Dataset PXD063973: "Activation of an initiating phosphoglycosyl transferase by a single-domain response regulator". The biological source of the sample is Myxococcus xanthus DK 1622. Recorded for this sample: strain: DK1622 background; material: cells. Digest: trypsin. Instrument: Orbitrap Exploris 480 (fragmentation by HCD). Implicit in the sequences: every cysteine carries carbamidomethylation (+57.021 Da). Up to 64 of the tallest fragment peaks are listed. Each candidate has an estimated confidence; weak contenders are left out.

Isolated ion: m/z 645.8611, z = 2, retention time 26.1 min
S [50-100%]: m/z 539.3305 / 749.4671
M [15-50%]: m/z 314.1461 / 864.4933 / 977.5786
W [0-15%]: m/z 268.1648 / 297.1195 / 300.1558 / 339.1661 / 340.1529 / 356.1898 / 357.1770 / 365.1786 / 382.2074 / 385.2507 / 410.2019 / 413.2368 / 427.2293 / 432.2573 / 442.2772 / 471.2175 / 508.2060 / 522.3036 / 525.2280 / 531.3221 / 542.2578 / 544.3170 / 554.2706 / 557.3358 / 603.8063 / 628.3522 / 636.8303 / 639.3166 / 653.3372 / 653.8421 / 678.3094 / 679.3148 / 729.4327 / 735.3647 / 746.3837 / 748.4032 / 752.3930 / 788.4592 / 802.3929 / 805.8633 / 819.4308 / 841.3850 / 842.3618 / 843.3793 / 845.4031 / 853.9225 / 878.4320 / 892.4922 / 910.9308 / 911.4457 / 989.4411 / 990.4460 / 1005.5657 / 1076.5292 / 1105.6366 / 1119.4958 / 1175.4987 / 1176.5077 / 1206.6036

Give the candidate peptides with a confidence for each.
ANQLDPIPGPLR, high

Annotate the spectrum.
442.2772 (y4) | 539.3305 (y5 +P) | 749.4671 (y7 +PI) | 864.4933 (y8 +D) | 977.5786 (y9 +L) | 1105.6366 (y10 +Q) | 314.1461 (b3 +ANQ) | 427.2293 (b4 +L) | 542.2578 (b5 +D) | 752.3930 (b7 +PI) | 522.3036 (y5-NH3) | 544.3170 (y10-H2O^2) | 297.1195 (b3-NH3) | 410.2019 (b4-NH3) | 525.2280 (b5-NH3) | 735.3647 (b7-NH3) | 268.1648 (IPG internal) | 357.1770 (QLD internal) | 471.2175 (NQLD internal)

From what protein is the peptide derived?
Lon protease 2 (lon2, P36774), residues 495 to 506; it is shared, with other genes numbering 1.